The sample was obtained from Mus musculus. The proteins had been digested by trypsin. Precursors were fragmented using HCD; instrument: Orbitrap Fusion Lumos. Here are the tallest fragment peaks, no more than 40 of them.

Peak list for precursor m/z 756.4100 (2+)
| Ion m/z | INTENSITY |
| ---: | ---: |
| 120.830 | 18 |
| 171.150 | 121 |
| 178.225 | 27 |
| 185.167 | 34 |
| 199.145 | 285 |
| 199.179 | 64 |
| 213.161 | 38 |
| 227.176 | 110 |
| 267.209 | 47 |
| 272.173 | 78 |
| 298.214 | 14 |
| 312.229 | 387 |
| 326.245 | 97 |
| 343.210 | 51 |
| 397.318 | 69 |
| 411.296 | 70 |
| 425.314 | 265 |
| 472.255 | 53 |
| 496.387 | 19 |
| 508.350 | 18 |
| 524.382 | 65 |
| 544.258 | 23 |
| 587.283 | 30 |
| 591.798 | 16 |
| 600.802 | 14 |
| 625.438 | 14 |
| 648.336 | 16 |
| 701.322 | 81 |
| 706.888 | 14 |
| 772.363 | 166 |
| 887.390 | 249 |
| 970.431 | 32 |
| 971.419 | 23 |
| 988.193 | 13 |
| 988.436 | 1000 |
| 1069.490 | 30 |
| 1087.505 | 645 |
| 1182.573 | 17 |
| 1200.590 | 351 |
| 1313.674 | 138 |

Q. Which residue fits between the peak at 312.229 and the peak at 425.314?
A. The observed gap, 113.085, agrees with the residue mass of leucine or isoleucine (L/I), 113.084.

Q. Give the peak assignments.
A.
mz,ion
272.173,y2+ +PR
343.210,y3+ +A
472.255,y4+ +E
587.283,y5+ +D
701.322,y6+ +N
772.363,y7+ +A
887.390,y8+ +D
988.436,y9+ +T
1087.505,y10+ +V
544.258,y10++
1200.590,y11+ +L
600.802,y11++
1313.674,y12+ +I
199.145,b2+ +VV
312.229,b3+ +I
425.314,b4+ +L
524.382,b5+ +V
970.431,y9-H2O+
1069.490,y10-H2O+
1182.573,y11-H2O+
591.798,y11-H2O++
648.336,y12-H2O++
171.150,a2+
397.318,a4+
496.387,a5+
185.167,int. VI-CO
199.179,int. IL-CO
213.161,int. VI
227.176,int. IL
326.245,int. VIL

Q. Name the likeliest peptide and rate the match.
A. VVILVTDANDEAPR
ID confidence: 0.99
Competing matches: nothing close